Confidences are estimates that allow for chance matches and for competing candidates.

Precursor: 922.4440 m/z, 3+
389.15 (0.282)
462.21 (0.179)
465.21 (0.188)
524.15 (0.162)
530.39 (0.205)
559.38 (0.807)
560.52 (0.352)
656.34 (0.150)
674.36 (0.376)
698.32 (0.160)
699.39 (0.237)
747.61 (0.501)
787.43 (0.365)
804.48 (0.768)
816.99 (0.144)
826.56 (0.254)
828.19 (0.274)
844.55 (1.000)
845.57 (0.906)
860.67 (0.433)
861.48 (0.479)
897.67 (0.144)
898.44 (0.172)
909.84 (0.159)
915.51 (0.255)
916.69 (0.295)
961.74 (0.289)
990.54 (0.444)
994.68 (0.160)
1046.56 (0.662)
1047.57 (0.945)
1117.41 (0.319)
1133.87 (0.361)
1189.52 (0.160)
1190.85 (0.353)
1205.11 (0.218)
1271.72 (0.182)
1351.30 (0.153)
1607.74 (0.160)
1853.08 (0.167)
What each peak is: {"389.15": "y3+ +QNK", "559.38": "y5+ +GI", "674.36": "y6+ +D", "787.43": "y7+ +I", "844.55": "y8+ +G", "915.51": "y9+ +A", "1046.56": "y10+ +M", "816.99": "y16++", "747.61": "b14++", "860.67": "b16++ +IL", "961.74": "b18++ +MA", "1189.52": "b23++", "656.34": "y6-H2O+", "826.56": "y8-H2O+", "898.44": "y9-NH3+", "916.69": "p-H2O+++", "560.52": "y5+ isotope"}
Top candidate: C[Carbamidomethyl]PDPSANPYMAFAAILMAGIDGIQNK [90%]
Molecular formula: C121H189N31O37S3
Theoretical neutral mass: 2764.3023 Da
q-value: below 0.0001
Protein's organism: Cutibacterium granulosum
Neutral mass: 2764.310 Da
Residues whose order the peaks leave open: C1-M10, A11-A14, G22-I23, Q24-K26

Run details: Sampled organism(s): Cutibacterium granulosum DSM 20700. Digestion: trypsin. The instrument was Orbitrap Fusion Lumos, and the fragmentation method was CID. Fragment masses are of low resolution, good to about 0.5 m/z.